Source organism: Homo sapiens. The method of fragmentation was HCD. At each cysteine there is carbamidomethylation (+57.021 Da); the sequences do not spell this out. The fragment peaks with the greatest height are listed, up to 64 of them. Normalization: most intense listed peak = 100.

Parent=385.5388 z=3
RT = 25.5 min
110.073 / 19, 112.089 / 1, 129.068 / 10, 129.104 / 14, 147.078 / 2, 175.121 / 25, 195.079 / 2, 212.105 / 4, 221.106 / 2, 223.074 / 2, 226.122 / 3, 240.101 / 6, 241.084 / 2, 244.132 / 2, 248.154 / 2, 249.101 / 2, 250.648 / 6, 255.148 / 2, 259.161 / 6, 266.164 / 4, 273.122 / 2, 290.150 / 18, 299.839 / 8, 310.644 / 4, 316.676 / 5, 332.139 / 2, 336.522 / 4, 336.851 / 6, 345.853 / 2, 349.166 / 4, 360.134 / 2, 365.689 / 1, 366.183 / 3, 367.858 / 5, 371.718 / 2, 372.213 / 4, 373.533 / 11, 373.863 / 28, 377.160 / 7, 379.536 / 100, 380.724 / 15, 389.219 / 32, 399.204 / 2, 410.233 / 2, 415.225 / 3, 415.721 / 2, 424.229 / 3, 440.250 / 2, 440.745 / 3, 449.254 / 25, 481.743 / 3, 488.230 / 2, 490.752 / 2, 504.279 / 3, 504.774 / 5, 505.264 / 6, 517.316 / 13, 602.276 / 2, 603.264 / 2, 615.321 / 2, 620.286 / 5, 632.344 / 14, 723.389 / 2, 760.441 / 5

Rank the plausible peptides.
EQHKDKVDR (confidence 99%)

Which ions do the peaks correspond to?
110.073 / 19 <immonium H>, 112.089 / 1 <immonium R-NH3>, 129.068 / 10 <?>, 129.104 / 14 <?>, 147.078 / 2 <?>, 175.121 / 25 <y1+>, 195.079 / 2 <?>, 212.105 / 4 <?>, 221.106 / 2 <?>, 223.074 / 2 <?>, 226.122 / 3 <?>, 240.101 / 6 <b2-H2O+>, 241.084 / 2 <b2-NH3+>, 244.132 / 2 <int. KD>, 248.154 / 2 <?>, 249.101 / 2 <?>, 250.648 / 6 <y4-NH3++>, 255.148 / 2 <?>, 259.161 / 6 <y4++>, 266.164 / 4 <int. HK>, 273.122 / 2 <y2-NH3+>, 290.150 / 18 <y2+>, 299.839 / 8 <y7+++>, 310.644 / 4 <b5-H2O++>, 316.676 / 5 <y5++>, 332.139 / 2 <?>, 336.522 / 4 <?>, 336.851 / 6 <?>, 345.853 / 2 <?>, 349.166 / 4 <?>, 360.134 / 2 <?>, 365.689 / 1 <?>, 366.183 / 3 <?>, 367.858 / 5 <?>, 371.718 / 2 <y6-H2O++>, 372.213 / 4 <y6-NH3++>, 373.533 / 11 <?>, 373.863 / 28 <?>, 377.160 / 7 <b3-H2O+>, 379.536 / 100 <parent-H2O+++>, 380.724 / 15 <y6++>, 389.219 / 32 <y3+>, 399.204 / 2 <?>, 410.233 / 2 <?>, 415.225 / 3 <?>, 415.721 / 2 <?>, 424.229 / 3 <b7-H2O++>, 440.250 / 2 <y7-H2O++>, 440.745 / 3 <y7-NH3++>, 449.254 / 25 <y7++>, 481.743 / 3 <b8-H2O++>, 488.230 / 2 <?>, 490.752 / 2 <b8++>, 504.279 / 3 <y8-H2O++>, 504.774 / 5 <y8-NH3++>, 505.264 / 6 <?>, 517.316 / 13 <y4+>, 602.276 / 2 <?>, 603.264 / 2 <?>, 615.321 / 2 <y5-NH3+>, 620.286 / 5 <b5-H2O+>, 632.344 / 14 <y5+>, 723.389 / 2 <?>, 760.441 / 5 <y6+>